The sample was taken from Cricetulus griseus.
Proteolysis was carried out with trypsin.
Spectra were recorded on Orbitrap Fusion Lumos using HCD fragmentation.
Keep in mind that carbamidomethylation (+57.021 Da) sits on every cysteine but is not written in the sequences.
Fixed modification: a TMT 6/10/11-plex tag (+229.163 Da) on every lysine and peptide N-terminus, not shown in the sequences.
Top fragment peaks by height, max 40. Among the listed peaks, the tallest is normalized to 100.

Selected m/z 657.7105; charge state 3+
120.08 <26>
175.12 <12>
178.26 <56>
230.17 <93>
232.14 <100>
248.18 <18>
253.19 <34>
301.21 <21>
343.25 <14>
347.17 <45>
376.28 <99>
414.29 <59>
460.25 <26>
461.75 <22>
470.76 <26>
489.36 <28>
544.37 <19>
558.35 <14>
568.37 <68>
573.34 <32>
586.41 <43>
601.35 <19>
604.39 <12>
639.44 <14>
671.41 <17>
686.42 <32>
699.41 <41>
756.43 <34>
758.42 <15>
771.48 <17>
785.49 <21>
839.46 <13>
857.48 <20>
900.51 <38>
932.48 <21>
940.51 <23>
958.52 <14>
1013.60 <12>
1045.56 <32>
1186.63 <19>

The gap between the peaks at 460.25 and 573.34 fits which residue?
They sit 113.09 apart, and that matches leucine or isoleucine (L/I) (residue mass 113.08).

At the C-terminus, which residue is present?
Arginine, R.

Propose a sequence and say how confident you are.
ALPGMGTTIDVILIN[Deamidated]GR [near certain]

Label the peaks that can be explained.
y1 (175.12); tag ion (230.17); y2 (232.14); b1 (301.21); y3 (347.17); b2 (414.29); y4 (460.25); b4 (568.37); y5 (573.34); a5 (671.41); y6 (686.42); b5 (699.41); b6 (756.43); y7 (785.49); b7-H2O (839.46); b7 (857.48); y8 (900.51); b8-H2O (940.51); b8 (958.52); y9 (1013.60); b10 (1186.63)

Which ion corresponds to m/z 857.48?
It is b7 at m/z 857.48: the first 7 residues (ALPGMGT), charge 1+.